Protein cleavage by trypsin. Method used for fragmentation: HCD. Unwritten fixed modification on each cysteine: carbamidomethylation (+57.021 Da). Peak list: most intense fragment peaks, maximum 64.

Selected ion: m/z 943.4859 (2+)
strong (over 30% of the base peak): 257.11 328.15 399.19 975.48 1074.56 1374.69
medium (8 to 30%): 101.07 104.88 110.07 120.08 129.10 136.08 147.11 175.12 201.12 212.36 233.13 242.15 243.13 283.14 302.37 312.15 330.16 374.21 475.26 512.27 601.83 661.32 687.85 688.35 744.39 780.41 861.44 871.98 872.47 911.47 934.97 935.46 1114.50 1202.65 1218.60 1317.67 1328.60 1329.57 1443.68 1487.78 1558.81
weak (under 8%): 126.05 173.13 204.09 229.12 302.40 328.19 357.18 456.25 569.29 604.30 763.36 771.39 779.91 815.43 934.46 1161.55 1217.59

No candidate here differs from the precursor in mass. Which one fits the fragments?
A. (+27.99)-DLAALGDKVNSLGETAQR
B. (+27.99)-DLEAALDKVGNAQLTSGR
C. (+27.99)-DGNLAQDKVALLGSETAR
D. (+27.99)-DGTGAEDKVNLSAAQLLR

A: (+27.99)-DLAALGDKVNSLGETAQR. Matched b and y ion counts: 26 for A, 4 for B, 2 for C and 2 for D.

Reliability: highly likely, 90%
Annotated peaks: immonium Q 101.07 | int. SL-CO 173.13 | y1+ 175.12 | int. SL 201.12 | a2+ 229.12 | int. ALG 242.15 | b2+ 257.11 | b3+ 328.15 | int. ALGD 357.18 | y3+ 374.21 | b4+ 399.19 | b9++ 456.25 | y4+ 475.26 | b5+ 512.27 | b6+ 569.29 | y11++ 601.83 | y5+ 604.30 | y6+ 661.32 | y13++ 687.85 | y13++ isotope 688.35 | y14++ 744.39 | y15-NH3++ 771.39 | y15++ 779.91 | y16++ 815.43 | y8+ 861.44 | y17++ 871.98 | y17++ isotope 872.47 | b9+ 911.47 | prec-NH3++ 934.97 | y9+ 975.48 | y10+ 1074.56 | y11+ 1202.65 | y12+ 1317.67 | y13+ 1374.69 | y14+ 1487.78 | y15+ 1558.81